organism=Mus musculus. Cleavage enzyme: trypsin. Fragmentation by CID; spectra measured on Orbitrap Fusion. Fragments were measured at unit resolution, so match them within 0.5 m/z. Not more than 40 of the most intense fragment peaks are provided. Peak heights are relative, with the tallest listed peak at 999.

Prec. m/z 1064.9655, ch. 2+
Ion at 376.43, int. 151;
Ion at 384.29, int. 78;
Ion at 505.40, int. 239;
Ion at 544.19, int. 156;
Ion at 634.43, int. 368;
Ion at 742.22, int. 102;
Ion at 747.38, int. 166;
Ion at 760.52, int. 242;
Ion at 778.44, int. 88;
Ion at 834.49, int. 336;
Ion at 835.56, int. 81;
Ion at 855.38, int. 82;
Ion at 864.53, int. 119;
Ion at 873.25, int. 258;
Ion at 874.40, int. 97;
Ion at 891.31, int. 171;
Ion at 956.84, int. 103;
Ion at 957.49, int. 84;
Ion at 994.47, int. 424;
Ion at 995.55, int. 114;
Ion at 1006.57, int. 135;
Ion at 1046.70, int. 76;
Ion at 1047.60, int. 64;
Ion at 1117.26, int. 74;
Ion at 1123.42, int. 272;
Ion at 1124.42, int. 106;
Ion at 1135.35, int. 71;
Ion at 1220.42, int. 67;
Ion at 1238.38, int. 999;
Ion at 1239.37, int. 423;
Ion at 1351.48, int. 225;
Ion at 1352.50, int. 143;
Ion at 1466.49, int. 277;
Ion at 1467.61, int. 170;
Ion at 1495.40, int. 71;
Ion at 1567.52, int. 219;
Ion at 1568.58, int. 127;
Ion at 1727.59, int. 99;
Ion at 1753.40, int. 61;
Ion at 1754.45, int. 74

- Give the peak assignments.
  y1	376.43
b4-H2O	384.29
y2	505.40
b5-H2O	544.19
y3	634.43
y4	747.38
b7	778.44
y5	834.49
y5 iso1	835.56
y12-H2O 2+	855.38
y12 2+	864.53
b8-H2O	873.25
b8-H2O iso1	874.40
b8	891.31
y14 2+	956.84
y6	994.47
y6 iso1	995.55
b9	1006.57
b10-H2O	1117.26
y7	1123.42
y7 iso1	1124.42
b10	1135.35
y8-H2O	1220.42
y8	1238.38
y8 iso1	1239.37
y9	1351.48
y9 iso1	1352.50
y10	1466.49
y10 iso1	1467.61
b13	1495.40
y11	1567.52
y11 iso1	1568.58
y12	1727.59
b15	1753.40
b15 iso1	1754.45

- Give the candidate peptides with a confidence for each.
  1. ESGQC(cam)TDIDEC(cam)SLEEK(tmt) [very high, 99%]

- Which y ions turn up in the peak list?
  y1, y2, y3, y4, y5, y6, y7, y8, y9, y10, y11, y12 and y14.